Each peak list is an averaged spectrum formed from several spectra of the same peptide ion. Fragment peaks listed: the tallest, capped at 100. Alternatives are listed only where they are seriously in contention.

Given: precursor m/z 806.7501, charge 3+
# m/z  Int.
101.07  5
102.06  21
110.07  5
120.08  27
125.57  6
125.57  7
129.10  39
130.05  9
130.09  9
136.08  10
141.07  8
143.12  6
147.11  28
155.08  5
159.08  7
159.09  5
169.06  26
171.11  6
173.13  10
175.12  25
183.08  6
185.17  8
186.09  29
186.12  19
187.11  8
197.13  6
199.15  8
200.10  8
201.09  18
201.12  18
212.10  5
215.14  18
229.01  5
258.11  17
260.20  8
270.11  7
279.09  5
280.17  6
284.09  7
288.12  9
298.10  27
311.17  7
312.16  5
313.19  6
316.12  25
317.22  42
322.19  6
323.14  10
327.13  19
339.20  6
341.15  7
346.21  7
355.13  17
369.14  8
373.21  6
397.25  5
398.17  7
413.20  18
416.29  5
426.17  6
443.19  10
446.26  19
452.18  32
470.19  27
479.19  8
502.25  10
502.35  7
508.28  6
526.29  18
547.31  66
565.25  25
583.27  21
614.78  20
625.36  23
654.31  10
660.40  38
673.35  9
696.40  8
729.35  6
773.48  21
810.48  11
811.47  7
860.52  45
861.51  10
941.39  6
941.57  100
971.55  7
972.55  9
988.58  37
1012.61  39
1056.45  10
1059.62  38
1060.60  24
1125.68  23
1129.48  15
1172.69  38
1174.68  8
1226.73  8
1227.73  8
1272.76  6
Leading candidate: ANDAAGDGTTTATVLAQ[Oxidation]AIITEGLK [0.99]
Calculated monoisotopic mass: 2417.2286 Da; Residues the ladder does not order: A1-N2, D3-A5, G6-V14, Q17-A18
Assignments: 547.31 is y5; 317.22 is y3; 129.10 is y1-H2O; 1059.62 is y10; 660.40 is y6; 1172.69 is y11; 988.58 is y9; 186.09 is b2; 147.11 is y1; 169.06 is b2-NH3; 773.48 is y7; 102.06 is E immonium; 446.26 is y4; 355.13 is b4-NH3; 258.11 is internal-DAA; 1129.48 is b13-H2O; 443.19 is b5; 288.12 is internal-TEG; 130.09 is y1-NH3; 260.20 is y2; 200.10 is internal-AAG; 284.09 is b3-NH3; 270.11 is internal-TEG-H2O; 971.55 is y9-NH3; 322.19 is y6-NH3++; 373.21 is internal-TATV; 426.17 is b5-NH3

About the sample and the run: Species sampled: Escherichia coli. Tandem mass spectra were obtained by HCD.